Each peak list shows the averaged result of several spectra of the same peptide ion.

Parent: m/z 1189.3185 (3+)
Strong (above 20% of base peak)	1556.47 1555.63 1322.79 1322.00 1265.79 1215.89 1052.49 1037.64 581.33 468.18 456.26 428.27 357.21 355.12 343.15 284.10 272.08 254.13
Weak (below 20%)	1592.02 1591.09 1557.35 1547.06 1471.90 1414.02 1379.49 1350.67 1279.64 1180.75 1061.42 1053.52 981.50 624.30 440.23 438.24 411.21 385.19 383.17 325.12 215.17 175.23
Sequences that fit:
#1 LTGLAPADAILVASSILHMLN[Deamidated]LANLAEEVQIAHR, probability 98%
Modified residues: deamidation on N21 | Bonds covered: 14 of 33 | Protein: Phosphoenolpyruvate carboxylase 1 (PEP1, P04711) | Protein's organism: Zea mays
Assigned peaks: 175.23 is y1, 215.17 is b2, 254.13 is b3-H2O, 272.08 is b3, 357.21 is a4, 383.17 is y3, 385.19 is b4, 428.27 is a5, 438.24 is b5-H2O, 456.26 is b5, 624.30 is y5 or b7, 981.50 is y8, 1052.49 is y9, 1053.52 is y9 iso1, 1061.42 is y30^3, 1180.75 is y21^2, 1215.89 is y22^2, 1265.79 is y23^2, 1279.64 is y11, 1322.00 is y24^2, 1350.67 is y12, 1414.02 is y26^2 or b28-NH3^2, 1471.90 is y27^2 or b29^2, 1555.63 is y29^2, 1591.09 is y30^2

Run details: Origin (species): Zea mays. The data were collected using HCD fragmentation. Low-resolution MS/MS; allow 0.5 m/z on fragment masses.